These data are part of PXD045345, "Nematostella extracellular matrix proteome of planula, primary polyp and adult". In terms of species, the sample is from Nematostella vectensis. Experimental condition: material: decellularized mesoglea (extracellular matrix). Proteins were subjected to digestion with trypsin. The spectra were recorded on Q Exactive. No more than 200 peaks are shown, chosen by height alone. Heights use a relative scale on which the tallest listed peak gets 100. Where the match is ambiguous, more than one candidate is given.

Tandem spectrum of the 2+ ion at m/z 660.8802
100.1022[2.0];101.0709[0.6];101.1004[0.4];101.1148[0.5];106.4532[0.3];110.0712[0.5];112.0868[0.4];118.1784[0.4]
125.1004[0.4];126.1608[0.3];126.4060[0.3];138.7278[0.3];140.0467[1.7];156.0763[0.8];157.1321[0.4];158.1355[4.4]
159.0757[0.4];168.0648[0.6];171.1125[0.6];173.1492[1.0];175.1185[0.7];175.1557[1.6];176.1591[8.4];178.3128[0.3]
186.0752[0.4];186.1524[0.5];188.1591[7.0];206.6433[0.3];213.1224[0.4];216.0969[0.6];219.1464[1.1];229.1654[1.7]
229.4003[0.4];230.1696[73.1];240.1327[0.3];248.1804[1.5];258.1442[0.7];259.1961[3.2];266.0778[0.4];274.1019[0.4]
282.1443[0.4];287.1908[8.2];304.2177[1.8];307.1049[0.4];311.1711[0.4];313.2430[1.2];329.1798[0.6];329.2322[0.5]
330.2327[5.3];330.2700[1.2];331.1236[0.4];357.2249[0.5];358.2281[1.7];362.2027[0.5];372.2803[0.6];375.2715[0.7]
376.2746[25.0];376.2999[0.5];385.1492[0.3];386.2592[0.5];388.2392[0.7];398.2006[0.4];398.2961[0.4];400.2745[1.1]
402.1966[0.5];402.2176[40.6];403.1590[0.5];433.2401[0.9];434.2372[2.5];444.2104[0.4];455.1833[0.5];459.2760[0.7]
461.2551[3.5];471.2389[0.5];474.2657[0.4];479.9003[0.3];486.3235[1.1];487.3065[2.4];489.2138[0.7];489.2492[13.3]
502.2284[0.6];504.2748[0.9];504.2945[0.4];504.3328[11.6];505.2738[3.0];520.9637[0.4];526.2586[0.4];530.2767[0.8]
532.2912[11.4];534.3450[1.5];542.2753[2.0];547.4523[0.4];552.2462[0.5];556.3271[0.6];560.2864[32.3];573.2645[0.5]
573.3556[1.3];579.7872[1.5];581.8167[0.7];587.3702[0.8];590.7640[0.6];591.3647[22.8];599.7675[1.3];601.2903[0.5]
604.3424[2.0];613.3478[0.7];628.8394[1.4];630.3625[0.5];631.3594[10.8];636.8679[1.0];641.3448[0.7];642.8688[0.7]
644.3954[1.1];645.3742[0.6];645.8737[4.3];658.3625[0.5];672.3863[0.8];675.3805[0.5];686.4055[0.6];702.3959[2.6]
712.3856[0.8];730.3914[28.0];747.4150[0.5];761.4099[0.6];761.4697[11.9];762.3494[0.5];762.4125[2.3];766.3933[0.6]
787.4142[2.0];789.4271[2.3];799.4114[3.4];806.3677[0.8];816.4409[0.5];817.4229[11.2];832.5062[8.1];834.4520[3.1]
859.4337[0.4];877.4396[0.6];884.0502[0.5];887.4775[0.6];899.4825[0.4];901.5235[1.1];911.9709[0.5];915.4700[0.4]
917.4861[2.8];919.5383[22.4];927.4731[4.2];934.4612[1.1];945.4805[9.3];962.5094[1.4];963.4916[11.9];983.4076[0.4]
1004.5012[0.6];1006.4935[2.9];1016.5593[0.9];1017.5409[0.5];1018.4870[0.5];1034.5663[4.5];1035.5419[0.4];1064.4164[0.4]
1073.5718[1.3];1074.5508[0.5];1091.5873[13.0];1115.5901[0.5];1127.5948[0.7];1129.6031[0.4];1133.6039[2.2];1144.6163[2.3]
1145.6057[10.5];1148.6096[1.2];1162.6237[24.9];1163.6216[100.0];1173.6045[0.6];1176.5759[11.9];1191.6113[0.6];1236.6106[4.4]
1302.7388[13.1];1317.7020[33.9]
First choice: [TMT6plex]-GDSAVASQK[TMT6plex], very strong
Mods: a TMT 6/10/11-plex tag on the N-terminus and a TMT 6/10/11-plex tag on K9
Chemical formula: C50[13C]8H99N13[15N]2O19
Calculated mass: 1319.7451 Da
Protein: Aminopeptidase (NEMVEDRAFT_v1g102784, A7S394)
Protein positions: 471-479
Organism: Nematostella vectensis
Precursor neutral mass: 1319.746 Da
Annotated peaks: 376.27 y1+ | 504.33 y2+ | 591.36 y3+ | 761.47 y5+ | 832.51 y6+ | 919.54 y7+ | 1034.57 y8+ | 287.19 b1+ | 402.22 b2+ | 489.25 b3+ | 560.29 b4+ | 730.39 b6+ | 817.42 b7+ | 945.48 b8+ | 486.32 y2-H2O+ | 487.31 y2-NH3+ | 573.36 y3-H2O+ | 644.40 y4-H2O+ | 645.37 y4-NH3+ | 901.52 y7-H2O+ | 1016.56 y8-H2O+ | 1017.54 y8-NH3+ | 471.24 b3-H2O+ | 542.28 b4-H2O+ | 641.34 b5-H2O+ | 712.39 b6-H2O+ | 799.41 b7-H2O+ | 927.47 b8-H2O+ | 259.20 a1+ | 461.26 a3+ | 532.29 a4+ | 702.40 a6+ | 789.43 a7+ | 917.49 a8+ | 159.08 internal SA | 171.11 internal AV | 216.10 internal SQ | 240.13 internal SAV-H2O | 258.14 internal SAV | 274.10 internal DSA | 329.18 internal SAVA | 101.07 imm(Q) | 230.17 intact tag